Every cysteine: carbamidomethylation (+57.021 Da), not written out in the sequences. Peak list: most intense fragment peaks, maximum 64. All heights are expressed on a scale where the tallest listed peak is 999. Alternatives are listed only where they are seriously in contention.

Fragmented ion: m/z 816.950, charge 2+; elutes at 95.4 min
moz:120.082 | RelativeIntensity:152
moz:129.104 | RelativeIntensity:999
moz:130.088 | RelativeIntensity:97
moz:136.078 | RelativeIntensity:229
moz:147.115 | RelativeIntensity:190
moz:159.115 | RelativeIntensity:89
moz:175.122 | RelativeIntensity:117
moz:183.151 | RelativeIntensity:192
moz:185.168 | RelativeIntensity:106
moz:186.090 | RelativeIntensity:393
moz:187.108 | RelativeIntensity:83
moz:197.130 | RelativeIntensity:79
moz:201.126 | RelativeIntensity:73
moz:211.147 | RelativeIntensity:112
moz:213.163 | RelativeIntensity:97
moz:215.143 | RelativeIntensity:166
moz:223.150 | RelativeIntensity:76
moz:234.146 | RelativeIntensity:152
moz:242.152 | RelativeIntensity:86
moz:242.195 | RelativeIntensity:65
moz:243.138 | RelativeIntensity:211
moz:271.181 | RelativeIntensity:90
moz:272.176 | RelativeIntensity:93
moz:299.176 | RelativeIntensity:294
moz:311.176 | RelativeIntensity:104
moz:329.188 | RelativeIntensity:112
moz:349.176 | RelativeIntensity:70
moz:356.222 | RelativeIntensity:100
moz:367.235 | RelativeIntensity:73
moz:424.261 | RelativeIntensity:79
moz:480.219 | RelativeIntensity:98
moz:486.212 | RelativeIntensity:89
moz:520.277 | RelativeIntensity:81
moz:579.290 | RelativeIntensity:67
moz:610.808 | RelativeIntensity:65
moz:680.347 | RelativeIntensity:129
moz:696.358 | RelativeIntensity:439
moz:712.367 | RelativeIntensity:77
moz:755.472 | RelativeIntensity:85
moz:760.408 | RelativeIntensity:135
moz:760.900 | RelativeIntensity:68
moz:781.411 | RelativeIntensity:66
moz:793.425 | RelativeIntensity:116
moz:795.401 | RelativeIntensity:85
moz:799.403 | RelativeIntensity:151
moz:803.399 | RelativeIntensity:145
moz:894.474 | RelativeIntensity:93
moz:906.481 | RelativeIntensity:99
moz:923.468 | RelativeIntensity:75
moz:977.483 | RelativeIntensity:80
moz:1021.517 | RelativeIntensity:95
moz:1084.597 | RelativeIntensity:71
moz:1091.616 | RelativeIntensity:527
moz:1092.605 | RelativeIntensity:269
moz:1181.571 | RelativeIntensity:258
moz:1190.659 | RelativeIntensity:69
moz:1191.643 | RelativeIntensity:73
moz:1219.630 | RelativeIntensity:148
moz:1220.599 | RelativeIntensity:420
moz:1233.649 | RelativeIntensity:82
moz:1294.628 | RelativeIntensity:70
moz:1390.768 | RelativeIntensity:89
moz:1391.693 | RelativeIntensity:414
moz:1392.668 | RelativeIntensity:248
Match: IKPLCDLLTVMDSK (0.99)
PTMs: only the fixed ones | Molecular formula: C71H125N17O22S2 | Theoretical neutral mass: 1631.8627 Da | Intensity explained: 34% | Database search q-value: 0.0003 | Peptide ends: one end was not made by the enzyme | Stretches of unproven order: D6-L7
Fragment assignments: 129.104 [y1-H2O], 130.088 [y1-NH3], 147.115 [y1], 234.146 [y2], 349.176 [y3], 480.219 [y4], 579.290 [y5], 680.347 [y6], 696.358 [y12 2+], 760.408 [y13 2+], 793.425 [y7], 1021.517 [y9], 1181.571 [y10], 1294.628 [y11], 1391.693 [y12]

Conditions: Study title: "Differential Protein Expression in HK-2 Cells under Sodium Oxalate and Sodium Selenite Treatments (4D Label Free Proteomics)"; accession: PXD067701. The sample was obtained from Homo sapiens. The sample: strain: HK-2; material: cells. Digestion was done with trypsin. Instrument used: Q Exactive. Fragmentation used: HCD.